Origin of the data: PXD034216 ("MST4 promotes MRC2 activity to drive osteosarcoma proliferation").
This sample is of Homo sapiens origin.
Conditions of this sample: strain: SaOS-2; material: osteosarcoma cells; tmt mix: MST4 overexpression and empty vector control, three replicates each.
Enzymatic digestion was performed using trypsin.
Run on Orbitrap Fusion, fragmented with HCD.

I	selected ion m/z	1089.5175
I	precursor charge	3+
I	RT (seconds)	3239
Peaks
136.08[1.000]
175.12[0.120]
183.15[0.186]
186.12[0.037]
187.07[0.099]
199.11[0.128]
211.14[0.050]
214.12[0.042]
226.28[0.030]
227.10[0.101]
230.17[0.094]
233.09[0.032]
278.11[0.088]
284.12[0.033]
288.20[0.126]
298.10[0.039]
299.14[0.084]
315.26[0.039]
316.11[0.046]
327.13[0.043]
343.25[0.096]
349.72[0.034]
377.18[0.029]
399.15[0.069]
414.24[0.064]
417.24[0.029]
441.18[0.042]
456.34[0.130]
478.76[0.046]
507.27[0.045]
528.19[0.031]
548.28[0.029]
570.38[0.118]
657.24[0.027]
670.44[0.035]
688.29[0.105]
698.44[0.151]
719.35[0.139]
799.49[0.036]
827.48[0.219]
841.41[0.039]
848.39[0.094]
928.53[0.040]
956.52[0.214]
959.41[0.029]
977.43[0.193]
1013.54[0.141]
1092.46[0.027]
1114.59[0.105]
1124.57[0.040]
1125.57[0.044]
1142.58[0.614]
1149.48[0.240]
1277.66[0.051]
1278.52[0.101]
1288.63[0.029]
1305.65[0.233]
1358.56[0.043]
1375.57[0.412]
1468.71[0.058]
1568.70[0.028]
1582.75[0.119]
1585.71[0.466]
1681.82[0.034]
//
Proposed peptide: (+229.16)-LLNQEEGEYYNVPIPEGDEEGNMELR, probability 0.99
Calculated mass: 3265.5288 Da; Error: +0.6 ppm; Matched intensity: 95%; Bonds covered: 23 of 25; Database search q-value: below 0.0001; Neutral mass: 3265.531 Da; Order taken from the database: P13-I14, G21-N22
Peak annotations: Y immonium = 136.08, y1 = 175.12, int. PI-CO = 183.15, int. NV-CO = 186.12, int. EG = 187.07, int. PE-CO = 199.11, int. PI = 211.14, int. NV = 214.12, int. PE = 227.10, intact tag = 230.17, int. YN = 278.11, int. PEG = 284.12, y2 = 288.20, int. EEG-H2O = 298.10, int. YY-CO = 299.14, a1 = 315.26, int. EEG = 316.11, int. YY = 327.13, b1 = 343.25, int. YNV = 377.18, int. PEGD = 399.15, y3 = 417.24, int. YYN = 441.18, b2 = 456.34, int. PEGDE = 528.19, y4 = 548.28, b3 = 570.38, int. PEGDEE = 657.24, a4 = 670.44, y12²⁺ = 688.29, b4 = 698.44, y6 = 719.35, a5 = 799.49, b5 = 827.48, y7 = 848.39, a6 = 928.53, b6 = 956.52, y8 = 977.43, b7 = 1013.54, y9 = 1092.46, a8 = 1114.59, b8-H2O = 1124.57, b8-NH3 = 1125.57, b8 = 1142.58, y10 = 1149.48, y11 = 1278.52, b9 = 1305.65, y12-NH3 = 1358.56, y12 = 1375.57, b10 = 1468.71, y14-NH3 = 1568.70, b11 = 1582.75, y14 = 1585.71, b12 = 1681.82